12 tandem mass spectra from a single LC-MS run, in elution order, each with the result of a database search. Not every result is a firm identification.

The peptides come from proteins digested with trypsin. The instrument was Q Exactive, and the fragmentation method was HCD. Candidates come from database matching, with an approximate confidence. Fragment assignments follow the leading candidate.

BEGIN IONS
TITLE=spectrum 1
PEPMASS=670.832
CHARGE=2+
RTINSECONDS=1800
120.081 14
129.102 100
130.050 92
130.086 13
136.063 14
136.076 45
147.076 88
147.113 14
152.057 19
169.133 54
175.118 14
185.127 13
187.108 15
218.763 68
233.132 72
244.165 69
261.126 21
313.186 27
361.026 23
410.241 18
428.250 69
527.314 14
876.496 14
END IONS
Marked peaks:
| m/z | ion |
|---|---|
| 147.113 | y1 |
| 244.165 | y2 |
| 428.250 | y4 |
| 527.314 | y5 |
| 261.126 | b2 |
| 129.102 | y1-H2O |
| 130.086 | y1-NH3 |
| 313.186 | y3-H2O |
| 410.241 | y4-H2O |
| 233.132 | a2 |
| 187.108 | int(SV) |
| 136.076 | immonium Y |
Sequence: M[+15.9949]LCTYSVVPSPK - probable, 90%

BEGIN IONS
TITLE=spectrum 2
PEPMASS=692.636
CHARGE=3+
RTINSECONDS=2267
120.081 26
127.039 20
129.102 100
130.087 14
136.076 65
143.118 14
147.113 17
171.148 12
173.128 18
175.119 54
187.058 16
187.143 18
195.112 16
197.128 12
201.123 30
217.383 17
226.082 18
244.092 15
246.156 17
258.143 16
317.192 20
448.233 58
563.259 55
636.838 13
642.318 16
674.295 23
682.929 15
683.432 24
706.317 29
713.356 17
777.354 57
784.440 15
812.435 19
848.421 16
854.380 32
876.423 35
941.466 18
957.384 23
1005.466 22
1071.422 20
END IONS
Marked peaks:
| m/z | ion |
|---|---|
| 175.119 | y1 |
| 246.156 | y2 |
| 317.192 | y3 |
| 448.233 | y4 |
| 563.259 | y5 |
| 854.380 | y7 |
| 957.384 | y8 |
| 1071.422 | y9 |
| 706.317 | b6 |
| 777.354 | b7 |
| 876.423 | b8 |
| 1005.466 | b9 |
| 674.295 | y6-NH3 |
| 642.318 | b6-CH4SO |
| 713.356 | b7-CH4SO |
| 941.466 | b9-CH4SO |
| 848.421 | a8 |
| 226.082 | int(EN-H2O) |
| 244.092 | int(EN) |
| 136.076 | immonium Y |
Sequence: SM[+15.9949]SRVEAVENCYQDMAAR - probable, 90%

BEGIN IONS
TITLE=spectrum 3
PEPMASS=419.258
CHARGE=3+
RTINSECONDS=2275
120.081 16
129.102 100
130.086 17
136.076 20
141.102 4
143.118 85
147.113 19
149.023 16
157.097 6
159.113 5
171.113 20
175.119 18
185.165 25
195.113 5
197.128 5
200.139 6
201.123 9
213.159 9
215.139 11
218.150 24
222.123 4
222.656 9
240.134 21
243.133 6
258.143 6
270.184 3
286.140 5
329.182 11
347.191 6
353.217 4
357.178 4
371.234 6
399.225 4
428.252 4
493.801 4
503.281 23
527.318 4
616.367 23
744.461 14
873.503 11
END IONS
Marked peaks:
| m/z | ion |
|---|---|
| 147.113 | y1 |
| 218.150 | y2 |
| 347.191 | y3 |
| 503.281 | y5 |
| 616.367 | y6 |
| 744.461 | y7 |
| 873.503 | y8 |
| 493.801 | y9 2+ |
| 171.113 | b2 |
| 270.184 | b3 |
| 129.102 | y1-H2O |
| 130.086 | y1-NH3 |
| 200.139 | y2-H2O |
| 201.123 | y2-NH3 |
| 329.182 | y3-H2O |
| 428.252 | y4-H2O |
| 143.118 | a2 |
| 157.097 | int(GV) |
| 185.165 | int(IV-CO) |
| 213.159 | int(IV) |
| 215.139 | int(LE-CO) |
| 240.134 | int(EK-H2O) |
| 243.133 | int(LE) |
| 258.143 | int(EK) |
| 286.140 | int(GVE) |
| 357.178 | int(GVEA) |
| 399.225 | int(IGVE) |
Sequence: GIVLEKIGVEAK - secure, 99%
Mods: none
Chemical formula: C57H102N14O17
Calculated mass: 1254.7547 Da

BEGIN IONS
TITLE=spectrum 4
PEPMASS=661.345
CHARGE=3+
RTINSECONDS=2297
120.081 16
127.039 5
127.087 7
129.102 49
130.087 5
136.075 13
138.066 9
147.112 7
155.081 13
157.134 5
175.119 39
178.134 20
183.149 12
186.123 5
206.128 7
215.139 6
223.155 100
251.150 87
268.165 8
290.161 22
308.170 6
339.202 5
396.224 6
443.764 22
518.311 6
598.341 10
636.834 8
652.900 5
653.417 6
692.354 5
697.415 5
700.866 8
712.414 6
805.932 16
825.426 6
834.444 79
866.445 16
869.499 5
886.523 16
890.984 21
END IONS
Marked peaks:
| m/z | ion |
|---|---|
| 175.119 | y1 |
| 886.523 | y8 |
| 443.764 | y8 2+ |
| 866.445 | y16 2+ |
| 251.150 | b2 |
| 308.170 | b3 |
| 518.311 | b5 |
| 598.341 | y5-NH3 |
| 697.415 | y6-NH3 |
| 869.499 | y8-NH3 |
| 834.444 | y16-CH4SO 2+ |
| 290.161 | b3-H2O |
| 223.155 | a2 |
| 127.087 | int(GP-CO) |
| 155.081 | int(GP) |
| 268.165 | int(LGP) |
| 339.202 | int(PIQ) |
| 396.224 | int(GPIQ) |
Sequence: HLGPIQM(+15.99)STDTAVNVARR - probable, 90%
Mods: oxidation on M7
Chemical formula: C82H140N28O27S
Calculated mass: 1981.0163 Da

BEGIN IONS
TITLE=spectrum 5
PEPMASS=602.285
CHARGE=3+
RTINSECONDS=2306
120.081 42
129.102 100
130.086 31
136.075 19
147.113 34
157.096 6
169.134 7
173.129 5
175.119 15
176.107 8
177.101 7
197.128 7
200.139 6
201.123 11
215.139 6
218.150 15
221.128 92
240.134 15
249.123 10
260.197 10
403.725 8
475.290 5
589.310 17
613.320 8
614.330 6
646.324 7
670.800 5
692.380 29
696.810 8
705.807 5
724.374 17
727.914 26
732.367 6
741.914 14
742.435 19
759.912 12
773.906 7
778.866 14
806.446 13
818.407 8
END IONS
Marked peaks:
| m/z | ion |
|---|---|
| 147.113 | y1 |
| 218.150 | y2 |
| 475.290 | y4 |
| 613.320 | y10 2+ |
| 778.866 | y13 2+ |
| 249.123 | b2 |
| 129.102 | y1-H2O |
| 130.086 | y1-NH3 |
| 200.139 | y2-H2O |
| 201.123 | y2-NH3 |
| 221.128 | a2 |
| 120.081 | immonium F |
Sequence: TFSEDERHQAEEKAK - probable, 90%
Mods: none
Chemical formula: C75H117N23O29
Calculated mass: 1803.8388 Da

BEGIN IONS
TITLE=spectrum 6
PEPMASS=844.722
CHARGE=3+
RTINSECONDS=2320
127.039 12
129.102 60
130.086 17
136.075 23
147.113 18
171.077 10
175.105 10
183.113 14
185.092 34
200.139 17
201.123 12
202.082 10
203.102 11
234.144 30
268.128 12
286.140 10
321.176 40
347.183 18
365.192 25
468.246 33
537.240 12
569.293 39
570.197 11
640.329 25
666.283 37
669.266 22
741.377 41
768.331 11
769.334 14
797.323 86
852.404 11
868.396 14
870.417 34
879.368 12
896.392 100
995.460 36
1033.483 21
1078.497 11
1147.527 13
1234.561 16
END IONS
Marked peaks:
| m/z | ion |
|---|---|
| 147.113 | y1 |
| 234.144 | y2 |
| 321.176 | y3 |
| 468.246 | y4 |
| 569.293 | y5 |
| 640.329 | y6 |
| 741.377 | y7 |
| 870.417 | y8 |
| 1033.483 | y9 |
| 1147.527 | y10 |
| 1234.561 | y11 |
| 365.192 | b3 |
| 537.240 | b5 |
| 666.283 | b6 |
| 797.323 | b7 |
| 896.392 | b8 |
| 995.460 | b9 |
| 129.102 | y1-H2O |
| 130.086 | y1-NH3 |
| 852.404 | y8-H2O |
| 347.183 | b3-H2O |
| 879.368 | b8-NH3 |
| 1078.497 | b10-H2O |
| 200.139 | a2 |
| 769.334 | a7 |
| 868.396 | a8 |
| 183.113 | int(VT-H2O) |
| 185.092 | int(TT-H2O) |
| 201.123 | int(VT) |
| 202.082 | int(SN) |
| 203.102 | int(TT) |
| 136.075 | immonium Y |
Sequence: NIHGDEMVVTTTSNYETATFSSK - secure, 99%
Mods: none
Chemical formula: C107H166N28O41S
Calculated mass: 2531.1486 Da

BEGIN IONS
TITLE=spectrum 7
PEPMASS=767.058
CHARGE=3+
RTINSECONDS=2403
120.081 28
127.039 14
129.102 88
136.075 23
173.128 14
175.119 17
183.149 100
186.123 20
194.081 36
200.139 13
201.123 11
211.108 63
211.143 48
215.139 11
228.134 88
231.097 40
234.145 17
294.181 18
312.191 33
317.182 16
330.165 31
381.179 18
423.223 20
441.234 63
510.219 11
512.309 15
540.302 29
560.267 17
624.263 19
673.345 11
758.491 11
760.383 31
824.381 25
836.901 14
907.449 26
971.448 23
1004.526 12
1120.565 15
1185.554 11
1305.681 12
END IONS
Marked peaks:
| m/z | ion |
|---|---|
| 234.145 | y2 |
| 381.179 | y3 |
| 510.219 | y4 |
| 624.263 | y5 |
| 824.381 | y7 |
| 971.448 | y8 |
| 228.134 | b2 |
| 129.102 | y1-H2O |
| 317.182 | y3-CH4SO |
| 560.267 | y5-CH4SO |
| 673.345 | y6-CH4SO |
| 760.383 | y7-CH4SO |
| 907.449 | y8-CH4SO |
| 1120.565 | y10-CH4SO |
| 1305.681 | y12-CH4SO |
| 211.108 | b2-NH3 |
| 200.139 | a2 |
| 294.181 | int(PIT-H2O) |
| 312.191 | int(PIT) |
| 330.165 | int(TEV) |
| 441.234 | int(PITE) |
| 540.302 | int(PITEV) |
| 120.081 | immonium F |
| 136.075 | immonium Y |
Sequence: VQPITEVYGKNVFSLNEM(+15.99)SK - probable, 90%
Mods: oxidation on M18
Chemical formula: C102H163N25O33S
Calculated mass: 2298.1566 Da

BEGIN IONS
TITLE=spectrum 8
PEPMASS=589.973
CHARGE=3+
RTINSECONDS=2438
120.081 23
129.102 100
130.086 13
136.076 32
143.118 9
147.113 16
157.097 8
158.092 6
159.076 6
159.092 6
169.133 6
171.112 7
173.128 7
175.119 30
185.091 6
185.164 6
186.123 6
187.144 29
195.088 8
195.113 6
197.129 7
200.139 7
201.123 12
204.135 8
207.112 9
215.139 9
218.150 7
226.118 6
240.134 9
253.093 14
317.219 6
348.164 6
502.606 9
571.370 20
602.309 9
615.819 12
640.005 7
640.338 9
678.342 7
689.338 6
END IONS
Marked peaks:
| m/z | ion |
|---|---|
| 147.113 | y1 |
| 218.150 | y2 |
| 317.219 | y3 |
| 186.123 | b2 |
| 129.102 | y1-H2O |
| 130.086 | y1-NH3 |
| 200.139 | y2-H2O |
| 201.123 | y2-NH3 |
| 120.081 | immonium F |
Sequence: KGITFETDTDTEIVAK - probable, 90%
Mods: none
Chemical formula: C77H126N18O29
Calculated mass: 1766.8938 Da

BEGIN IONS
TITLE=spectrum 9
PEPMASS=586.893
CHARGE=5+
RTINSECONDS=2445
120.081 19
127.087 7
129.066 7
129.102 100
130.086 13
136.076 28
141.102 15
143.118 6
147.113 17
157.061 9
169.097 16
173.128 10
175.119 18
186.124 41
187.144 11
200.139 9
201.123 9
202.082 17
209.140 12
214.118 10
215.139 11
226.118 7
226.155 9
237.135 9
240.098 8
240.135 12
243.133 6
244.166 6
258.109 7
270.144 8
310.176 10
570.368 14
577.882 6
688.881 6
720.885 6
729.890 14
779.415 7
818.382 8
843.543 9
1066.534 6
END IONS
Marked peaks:
| m/z | ion |
|---|---|
| 147.113 | y1 |
| 310.176 | y2 |
| 1066.534 | y8 |
| 214.118 | b2 |
| 129.102 | y1-H2O |
| 130.086 | y1-NH3 |
| 186.124 | a2 |
| 136.076 | immonium Y |
Sequence: NVSNLEQELSDKEQLHEELQEKYK - uncertain, 60%

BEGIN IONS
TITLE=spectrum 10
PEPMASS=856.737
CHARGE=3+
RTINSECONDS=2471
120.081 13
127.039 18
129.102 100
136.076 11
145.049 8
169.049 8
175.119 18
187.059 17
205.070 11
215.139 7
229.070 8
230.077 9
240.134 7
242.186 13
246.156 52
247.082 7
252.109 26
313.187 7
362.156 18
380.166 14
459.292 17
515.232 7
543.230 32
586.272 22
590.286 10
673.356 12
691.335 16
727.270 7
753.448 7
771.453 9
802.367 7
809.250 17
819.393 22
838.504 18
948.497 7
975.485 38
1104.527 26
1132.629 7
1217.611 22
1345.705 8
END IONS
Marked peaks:
| m/z | ion |
|---|---|
| 459.292 | y4 |
| 948.497 | y9 |
| 1132.629 | y11 |
| 230.077 | b3 |
| 129.102 | y1-H2O |
| 120.081 | immonium F |
Sequence: DGGGDLTTNDDFDIALESATTPSKK - uncertain, 60%

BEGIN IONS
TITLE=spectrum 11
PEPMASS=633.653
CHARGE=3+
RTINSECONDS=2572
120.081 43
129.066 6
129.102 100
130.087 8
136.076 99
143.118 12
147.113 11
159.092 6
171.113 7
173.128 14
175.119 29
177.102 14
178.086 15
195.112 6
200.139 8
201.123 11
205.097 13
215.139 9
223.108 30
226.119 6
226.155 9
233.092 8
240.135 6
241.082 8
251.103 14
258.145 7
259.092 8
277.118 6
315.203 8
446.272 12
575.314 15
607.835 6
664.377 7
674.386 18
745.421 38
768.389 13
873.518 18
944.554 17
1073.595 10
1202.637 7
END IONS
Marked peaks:
| m/z | ion |
|---|---|
| 175.119 | y1 |
| 446.272 | y4 |
| 575.314 | y5 |
| 674.386 | y6 |
| 745.421 | y7 |
| 873.518 | y8 |
| 944.554 | y9 |
| 1073.595 | y10 |
| 1202.637 | y11 |
| 768.389 | y14 2+ |
| 251.103 | b2 |
| 233.092 | b2-H2O |
| 223.108 | a2 |
| 143.118 | int(LG-CO) |
| 171.113 | int(LG) |
| 173.128 | int(SL-CO) |
| 177.102 | int(GF-CO) |
| 200.139 | int(AK) |
| 201.123 | int(SL) |
| 205.097 | int(GF) |
| 240.135 | int(SLG-H2O) |
| 241.082 | int(EE-H2O) |
| 258.145 | int(SLG) |
| 259.092 | int(EE) |
| 277.118 | int(FE) |
| 120.081 | immonium F |
| 136.076 | immonium Y |
Sequence: YSLGFEEEAKAVETAVR - secure, 99%
Mods: none
Chemical formula: C84H131N21O29
Calculated mass: 1897.9422 Da

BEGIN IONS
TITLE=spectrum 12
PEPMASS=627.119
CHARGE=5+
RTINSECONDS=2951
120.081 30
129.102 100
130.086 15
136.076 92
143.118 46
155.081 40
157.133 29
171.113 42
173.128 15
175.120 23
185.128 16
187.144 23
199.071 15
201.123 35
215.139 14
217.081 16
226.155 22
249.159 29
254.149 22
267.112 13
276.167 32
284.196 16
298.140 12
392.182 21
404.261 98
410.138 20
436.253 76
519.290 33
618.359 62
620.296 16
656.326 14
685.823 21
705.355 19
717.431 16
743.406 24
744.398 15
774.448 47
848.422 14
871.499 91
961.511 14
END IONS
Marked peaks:
| m/z | ion |
|---|---|
| 404.261 | y3 |
| 519.290 | y4 |
| 618.359 | y5 |
| 717.431 | y6 |
| 774.448 | y7 |
| 871.499 | y8 |
| 436.253 | y8 2+ |
| 171.113 | b2 |
| 284.196 | b3 |
| 705.355 | b12 2+ |
| 129.102 | y1-H2O |
| 130.086 | y1-NH3 |
| 143.118 | a2 |
| 155.081 | int(PG) |
| 157.133 | int(AI-CO) |
| 173.128 | int(LS-CO) |
| 185.128 | int(AI) |
| 199.071 | int(SE-H2O) |
| 201.123 | int(LS) |
| 217.081 | int(SE) |
| 226.155 | int(PK) |
| 254.149 | int(PGV) |
| 392.182 | int(IYD) |
| 410.138 | int(YMD) |
| 136.076 | immonium Y |
Sequence: VAIYDPKVEHEQIYMDLSEPGVVDTRK - probable, 90%
Mods: none
Chemical formula: C139H219N35O45S
Calculated mass: 3130.5645 Da